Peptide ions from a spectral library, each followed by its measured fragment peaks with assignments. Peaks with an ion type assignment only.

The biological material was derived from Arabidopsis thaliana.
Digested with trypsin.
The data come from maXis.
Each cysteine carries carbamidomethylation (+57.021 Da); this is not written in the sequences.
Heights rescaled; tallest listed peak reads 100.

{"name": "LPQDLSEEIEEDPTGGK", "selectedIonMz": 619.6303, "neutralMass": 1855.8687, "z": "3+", "peakList": {"226.120": [8, "internal PQ"], "243.132": [11, "internal EI"], "261.157": [24, "y3"], "341.145": [16, "internal PQD"], "346.125": [11, "internal SEE"], "362.201": [10, "y4"], "441.244": [14, "y5-H2O"], "454.232": [31, "b4"], "459.256": [100, "y5"], "567.315": [31, "b5"], "574.282": [49, "y6"], "636.335": [8, "b6-H2O"], "654.348": [10, "b6"], "685.310": [8, "y7-H2O"], "703.323": [87, "y7"], "765.377": [12, "b7-H2O"], "783.392": [23, "b7"], "814.353": [35, "y8-H2O"], "832.369": [89, "y8"], "884.435": [9, "a8"], "894.418": [22, "b8-H2O"], "912.429": [71, "b8"], "945.458": [14, "y9"], "1025.506": [8, "b9"], "1154.548": [8, "b10"]}}
Confidence: 99%

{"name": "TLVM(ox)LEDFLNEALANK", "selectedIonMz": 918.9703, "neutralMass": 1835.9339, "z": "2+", "peakList": {"215.142": [29, "b2"], "247.111": [19, "internal VM(ox)"], "332.194": [23, "y3"], "360.197": [35, "internal LVM(ox)"], "443.229": [21, "b4-H2O"], "445.278": [41, "y4"], "461.243": [66, "b4"], "516.317": [28, "y5"], "574.323": [31, "b5"], "703.365": [32, "b6"], "753.371": [28, "y13-H2O²⁺"], "759.397": [100, "y7"], "762.374": [22, "y13²⁺"], "811.914": [46, "y14²⁺"], "868.463": [32, "y15²⁺"], "872.494": [54, "y8"], "886.973": [33, "p-CH4SO²⁺"], "947.452": [26, "b8-H2O"], "1019.558": [34, "y9"], "1116.547": [26, "y10-H2O"], "1134.572": [54, "y10"], "1263.620": [65, "y11"], "1376.694": [43, "y12"]}}
Confidence: 99%

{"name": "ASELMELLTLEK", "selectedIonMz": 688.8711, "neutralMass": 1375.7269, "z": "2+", "peakList": {"270.107": [56, "b3-H2O"], "288.118": [32, "b3"], "371.231": [36, "y3-H2O"], "389.240": [30, "y3"], "490.288": [55, "y4"], "603.377": [17, "y5"], "716.458": [27, "y6"], "976.538": [100, "y8"], "1089.622": [24, "y9"]}}
Confidence: 99%

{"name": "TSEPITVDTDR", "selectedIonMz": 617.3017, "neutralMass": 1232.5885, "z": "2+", "peakList": {"217.082": [19, "internal SE"], "391.194": [10, "y3"], "401.211": [10, "y7-H2O²⁺"], "506.222": [44, "y4"], "605.283": [19, "y5"], "706.334": [79, "y6"], "819.415": [24, "y7"], "916.474": [100, "y8"]}}
Confidence: 99%